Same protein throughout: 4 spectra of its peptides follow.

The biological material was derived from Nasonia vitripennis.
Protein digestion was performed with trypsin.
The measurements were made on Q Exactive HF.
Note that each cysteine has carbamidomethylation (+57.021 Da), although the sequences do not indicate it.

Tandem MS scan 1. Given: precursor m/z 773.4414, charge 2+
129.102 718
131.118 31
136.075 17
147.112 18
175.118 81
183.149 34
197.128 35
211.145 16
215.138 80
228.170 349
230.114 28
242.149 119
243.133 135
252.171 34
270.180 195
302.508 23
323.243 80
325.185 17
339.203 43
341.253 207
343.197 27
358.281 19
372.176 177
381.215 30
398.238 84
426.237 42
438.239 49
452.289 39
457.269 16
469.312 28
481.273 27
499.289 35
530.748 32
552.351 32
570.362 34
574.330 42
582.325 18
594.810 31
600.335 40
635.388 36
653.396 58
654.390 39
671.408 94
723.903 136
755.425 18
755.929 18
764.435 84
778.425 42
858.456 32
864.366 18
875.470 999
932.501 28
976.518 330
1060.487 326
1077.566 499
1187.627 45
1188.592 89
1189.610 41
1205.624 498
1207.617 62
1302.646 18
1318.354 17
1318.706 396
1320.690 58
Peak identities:
m/z 175.118: y(1)
m/z 574.330: y(5)
m/z 778.425: y(7)
m/z 875.470: y(8)
m/z 438.239: y(8)^2+
m/z 976.518: y(9)
m/z 1077.566: y(10)
m/z 1205.624: y(11)
m/z 1318.706: y(12)
m/z 723.903: y(13)^2+
m/z 228.170: b(2)
m/z 341.253: b(3)
m/z 469.312: b(4)
m/z 570.362: b(5)
m/z 671.408: b(6)
m/z 1188.592: y(11)-NH3
m/z 211.145: b(2)-NH3
m/z 323.243: b(3)-H2O
m/z 452.289: b(4)-NH3
m/z 552.351: b(5)-H2O
m/z 653.396: b(6)-H2O
m/z 764.435: precursor-H2O^2+
m/z 197.128: int(TL-H2O)
m/z 215.138: int(TL)
m/z 230.114: int(QT)
m/z 242.149: int(IQ)
m/z 325.185: int(IQT-H2O)
m/z 343.197: int(IQT)
Rank 1: VKIQTTPGFANTLR
Confidence: 99%
Other candidates: none found

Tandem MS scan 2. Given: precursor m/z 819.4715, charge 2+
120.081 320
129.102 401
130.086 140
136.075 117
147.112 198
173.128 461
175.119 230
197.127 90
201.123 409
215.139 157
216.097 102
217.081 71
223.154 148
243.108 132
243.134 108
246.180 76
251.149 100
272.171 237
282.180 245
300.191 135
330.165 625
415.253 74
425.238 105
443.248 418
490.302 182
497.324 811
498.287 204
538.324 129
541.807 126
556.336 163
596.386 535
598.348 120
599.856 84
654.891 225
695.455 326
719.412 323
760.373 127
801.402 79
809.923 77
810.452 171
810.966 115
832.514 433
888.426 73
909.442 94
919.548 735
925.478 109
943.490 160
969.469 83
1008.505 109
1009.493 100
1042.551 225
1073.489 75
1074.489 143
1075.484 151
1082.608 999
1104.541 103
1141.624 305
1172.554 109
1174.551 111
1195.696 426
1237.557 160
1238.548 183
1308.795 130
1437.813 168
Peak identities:
m/z 175.119: y(1)
m/z 272.171: y(2)
m/z 497.324: y(4)
m/z 596.386: y(5)
m/z 695.455: y(6)
m/z 832.514: y(7)
m/z 919.548: y(8)
m/z 1082.608: y(9)
m/z 541.807: y(9)^2+
m/z 1195.696: y(10)
m/z 598.348: y(10)^2+
m/z 654.891: y(11)^2+
m/z 1437.813: y(12)
m/z 719.412: y(12)^2+
m/z 201.123: b(2)
m/z 330.165: b(3)
m/z 443.248: b(4)
m/z 556.336: b(5)
m/z 943.490: b(8)
m/z 1042.551: b(9)
m/z 1141.624: b(10)
m/z 425.238: b(4)-H2O
m/z 538.324: b(5)-H2O
m/z 925.478: b(8)-H2O
m/z 173.128: a(2)
m/z 415.253: a(4)
m/z 810.966: precursor-NH3^2+
m/z 197.127: int(VP)
m/z 215.139: int(EL-CO)
m/z 243.134: int(EL)
m/z 136.075: Y immonium
Rank 1: TVELLYSHVVPKPR
Confidence: 99%
Other candidates: none found

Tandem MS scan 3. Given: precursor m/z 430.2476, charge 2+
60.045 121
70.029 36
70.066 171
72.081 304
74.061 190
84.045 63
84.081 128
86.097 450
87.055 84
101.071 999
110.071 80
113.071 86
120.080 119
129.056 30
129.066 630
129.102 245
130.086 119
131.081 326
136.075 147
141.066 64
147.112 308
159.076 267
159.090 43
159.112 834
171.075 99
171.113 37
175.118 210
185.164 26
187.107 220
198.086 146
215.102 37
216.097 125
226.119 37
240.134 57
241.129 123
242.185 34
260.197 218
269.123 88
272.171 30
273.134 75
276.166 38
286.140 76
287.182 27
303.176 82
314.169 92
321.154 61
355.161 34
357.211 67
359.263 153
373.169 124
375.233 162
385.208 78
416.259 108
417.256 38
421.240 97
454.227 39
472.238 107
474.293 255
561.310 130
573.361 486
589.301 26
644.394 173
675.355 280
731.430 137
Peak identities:
m/z 147.112: y(1)
m/z 260.197: y(2)
m/z 359.263: y(3)
m/z 474.293: y(4)
m/z 573.361: y(5)
m/z 287.182: y(5)^2+
m/z 644.394: y(6)
m/z 731.430: y(7)
m/z 129.066: b(2)
m/z 216.097: b(3)
m/z 129.102: y(1)-H2O
m/z 130.086: y(1)-NH3
m/z 242.185: y(2)-H2O
m/z 357.211: y(7)-H2O^2+
m/z 198.086: b(3)-H2O
m/z 269.123: b(4)-H2O
m/z 101.071: a(2)
m/z 421.240: precursor-H2O^2+
m/z 131.081: int(AS-CO)
m/z 141.066: int(AS-H2O)
m/z 159.076: int(AS)
m/z 171.113: int(AV)
m/z 187.107: int(VD-CO)
m/z 215.102: int(VD)
m/z 286.140: int(AVD)
m/z 314.169: int(VDV)
m/z 373.169: int(SAVD)
m/z 385.208: int(AVDV)
m/z 60.045: S immonium
m/z 72.081: V immonium
m/z 84.081: K-NH3 immonium
m/z 86.097: L/I immonium
Rank 1: GASAVDVLK
Confidence: 99%
Other candidates: none found

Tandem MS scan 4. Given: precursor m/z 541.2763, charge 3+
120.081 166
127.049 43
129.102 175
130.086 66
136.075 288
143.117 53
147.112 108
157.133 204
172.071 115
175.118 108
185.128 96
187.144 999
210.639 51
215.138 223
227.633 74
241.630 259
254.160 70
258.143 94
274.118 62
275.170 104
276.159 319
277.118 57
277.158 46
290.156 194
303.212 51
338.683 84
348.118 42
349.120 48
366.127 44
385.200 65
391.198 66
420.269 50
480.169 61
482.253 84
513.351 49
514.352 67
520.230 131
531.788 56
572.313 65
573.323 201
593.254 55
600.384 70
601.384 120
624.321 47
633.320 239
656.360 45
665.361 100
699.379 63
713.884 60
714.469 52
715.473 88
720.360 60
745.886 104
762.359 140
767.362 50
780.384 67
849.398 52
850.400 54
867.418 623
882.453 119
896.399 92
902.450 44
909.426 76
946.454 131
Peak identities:
m/z 147.112: y(1)
m/z 573.323: y(5)
m/z 720.360: y(6)
m/z 849.398: y(7)
m/z 946.454: y(8)
m/z 745.886: y(13)^2+
m/z 385.200: b(3)
m/z 482.253: b(4)
m/z 241.630: b(4)^2+
m/z 290.156: b(5)^2+
m/z 338.683: b(6)^2+
m/z 902.450: b(8)
m/z 129.102: y(1)-H2O
m/z 130.086: y(1)-NH3
m/z 656.360: y(6)-CH4SO
m/z 882.453: y(8)-CH4SO
m/z 713.884: y(13)-CH4SO^2+
m/z 850.400: y(7) 13C
Rank 1: MPRPPPPEM(ox)PESLK
Confidence: 99%
Other candidates: none found

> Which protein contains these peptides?
Phosphate carrier protein, mitochondrial (A0A7M7GD93).

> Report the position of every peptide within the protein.
VKIQTTPGFANTLR (163-176), TVELLYSHVVPKPR (216-229), GASAVDVLK (271-279), MPRPPPPEMPESLK (317-330).

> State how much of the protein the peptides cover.
51 of the 336 residues, or 15%.